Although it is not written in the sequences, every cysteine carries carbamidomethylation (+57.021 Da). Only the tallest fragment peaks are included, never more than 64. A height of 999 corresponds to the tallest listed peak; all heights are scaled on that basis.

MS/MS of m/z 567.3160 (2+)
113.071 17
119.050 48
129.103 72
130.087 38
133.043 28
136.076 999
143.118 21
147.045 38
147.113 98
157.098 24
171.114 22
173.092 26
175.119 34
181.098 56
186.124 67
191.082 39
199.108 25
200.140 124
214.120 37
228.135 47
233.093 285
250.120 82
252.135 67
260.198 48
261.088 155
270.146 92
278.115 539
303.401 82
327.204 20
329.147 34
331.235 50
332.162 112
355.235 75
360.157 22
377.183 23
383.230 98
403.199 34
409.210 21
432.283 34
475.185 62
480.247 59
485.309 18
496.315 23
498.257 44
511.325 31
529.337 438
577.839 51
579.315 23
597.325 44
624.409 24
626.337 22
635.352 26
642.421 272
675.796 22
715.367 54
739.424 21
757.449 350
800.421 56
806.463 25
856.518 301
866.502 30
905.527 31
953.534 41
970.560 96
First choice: YNVDLPTAIK - 0.99
Chemical formula: C52H84N12O16
Theoretical neutral mass: 1132.6128 Da
Error: +4.1 ppm
Backbone bonds with an ion: 9 of 9
Precursor neutral mass: 1132.617 Da
Stretches of unproven order: none
Marked peaks: 136.08 = imm(Y); 278.12 = b2; 529.34 = y5; 757.45 = y7; 856.52 = y8; 642.42 = y6; 261.09 = b2-NH3; 147.11 = y1; 383.23 = int LPTA; 970.56 = y9; 270.15 = int PTA; 250.12 = a2; 129.10 = y1-H2O; 252.14 = int PTA-H2O; 186.12 = int NV-CO; 475.19 = b4-NH3; 181.10 = int PT-H2O; 331.24 = y3; 260.20 = y2; 953.53 = y9-NH3; 130.09 = y1-NH3; 214.12 = int NV; 329.15 = int NVD; 432.28 = y4; 511.33 = y5-H2O; 173.09 = int TA; 199.11 = int PT; 624.41 = y6-H2O; 377.18 = b3; 360.16 = b3-NH3; 171.11 = int PT-CO

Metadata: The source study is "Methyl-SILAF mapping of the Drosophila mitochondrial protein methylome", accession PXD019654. The sample was sourced from Drosophila melanogaster. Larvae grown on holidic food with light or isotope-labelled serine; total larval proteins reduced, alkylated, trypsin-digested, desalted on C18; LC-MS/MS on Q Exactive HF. Enzyme used for proteolysis: trypsin. For these spectra the fragmentation method was HCD.